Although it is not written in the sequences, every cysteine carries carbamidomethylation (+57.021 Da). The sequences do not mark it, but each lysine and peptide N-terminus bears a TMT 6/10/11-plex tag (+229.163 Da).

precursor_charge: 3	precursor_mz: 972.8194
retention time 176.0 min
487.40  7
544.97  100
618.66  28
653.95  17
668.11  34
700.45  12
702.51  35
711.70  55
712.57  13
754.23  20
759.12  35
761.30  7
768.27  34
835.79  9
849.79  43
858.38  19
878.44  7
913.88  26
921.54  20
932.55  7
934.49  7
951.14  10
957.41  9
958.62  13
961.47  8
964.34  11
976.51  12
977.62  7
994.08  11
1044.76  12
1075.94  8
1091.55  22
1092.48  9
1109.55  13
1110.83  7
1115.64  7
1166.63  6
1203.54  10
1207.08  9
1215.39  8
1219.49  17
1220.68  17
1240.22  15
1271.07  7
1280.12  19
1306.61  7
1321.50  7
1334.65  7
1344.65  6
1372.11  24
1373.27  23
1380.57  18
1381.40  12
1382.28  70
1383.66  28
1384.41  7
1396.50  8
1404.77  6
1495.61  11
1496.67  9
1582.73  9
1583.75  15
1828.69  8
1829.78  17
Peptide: EEQKDFVSLYQDFENFYTR
Confidence: 99%
Mods: only the fixed ones
Elemental formula: C128[13C]8H196N28[15N]2O41
Monoisotopic mass: 2915.4383 Da
Intensity explained: 63%
Bonds covered: 15 of 18
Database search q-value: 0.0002
Protein: Serine palmitoyltransferase 2 (Sptlc2, P97363)
Protein's organism: Mus musculus
Neutral mass: 2915.436 Da
Order not shown by the fragments: Q3-K4, N15-Y17
Fragment assignments:
  544.97 b5^2
  1382.28 y10
  711.70 b8^2
  849.79 b10^2
  702.51 b8-H2O^2
  759.12 b9-H2O^2
  768.27 b9^2
  668.11 b7^2
  618.66 b6^2
  913.88 b11^2
  1372.11 b18^2
  1091.55 y8
  1280.12 y18^2
  1219.49 y9
  1109.55 b14^2
  976.51 y7
  700.45 y5
  1044.76 b13^2
  1495.61 y11
  1496.67 y11 13C
  1582.73 y12
  1092.48 y8 13C
  1828.69 y14
  1215.39 y17^2
  487.40 b4^2
  1321.50 b17^2
  1334.65 b7
  1306.61 a7
  977.62 y7 13C
  1404.77 b8-NH3

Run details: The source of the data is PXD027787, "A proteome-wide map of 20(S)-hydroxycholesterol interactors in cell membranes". The sample was taken from Mus musculus. Experimental condition: strain: NIH3T3; material: cell lysate; extract: biotinylated 20(S)-hydroxycholesterol probe pulldown; method: TMT6plex labelling, real-time search. Digestion: trypsin. Fragmentation technique: CID. Fragment m/z values are accurate only to about 0.5.